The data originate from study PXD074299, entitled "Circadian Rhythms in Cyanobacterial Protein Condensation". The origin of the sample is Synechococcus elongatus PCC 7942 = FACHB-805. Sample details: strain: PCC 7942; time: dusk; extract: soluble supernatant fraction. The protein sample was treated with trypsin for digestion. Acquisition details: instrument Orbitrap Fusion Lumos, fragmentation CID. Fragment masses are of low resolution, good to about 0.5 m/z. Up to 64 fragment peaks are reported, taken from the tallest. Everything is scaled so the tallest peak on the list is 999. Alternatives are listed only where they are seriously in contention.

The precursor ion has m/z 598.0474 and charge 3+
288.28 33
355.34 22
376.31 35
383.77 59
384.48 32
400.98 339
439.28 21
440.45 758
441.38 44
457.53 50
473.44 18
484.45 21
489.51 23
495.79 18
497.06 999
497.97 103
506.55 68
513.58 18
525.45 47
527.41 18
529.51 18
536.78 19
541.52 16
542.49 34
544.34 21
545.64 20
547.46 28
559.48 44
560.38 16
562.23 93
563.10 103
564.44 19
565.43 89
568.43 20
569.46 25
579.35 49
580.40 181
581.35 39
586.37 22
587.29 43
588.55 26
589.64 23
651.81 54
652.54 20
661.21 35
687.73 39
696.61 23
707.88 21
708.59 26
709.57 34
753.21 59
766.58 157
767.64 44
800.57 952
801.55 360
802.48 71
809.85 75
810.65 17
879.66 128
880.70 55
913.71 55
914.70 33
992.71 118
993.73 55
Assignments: 288.28: y2 +LR; 559.48: y5 +SAL; 800.57: y7 +P[+15.9949]Q; 400.98: y7^2; 913.71: y8 +L; 457.53: y8^2; 709.57: b5; 766.58: b6 +G; 879.66: b7 +L; 440.45: b7^2; 992.71: b8 +L; 497.06: b8^2; 560.38: y5 iso1; 767.64: b6 iso1; 801.55: y7 iso1; 880.70: b7 iso1; 914.70: y8 iso1; 993.73: b8 iso1
Sequence: [+229.1629]-GIPVLGLLP[+15.9949]QSALLR, likely, 75% / something else, long shot, 25%
Measured neutral mass: 1791.120 Da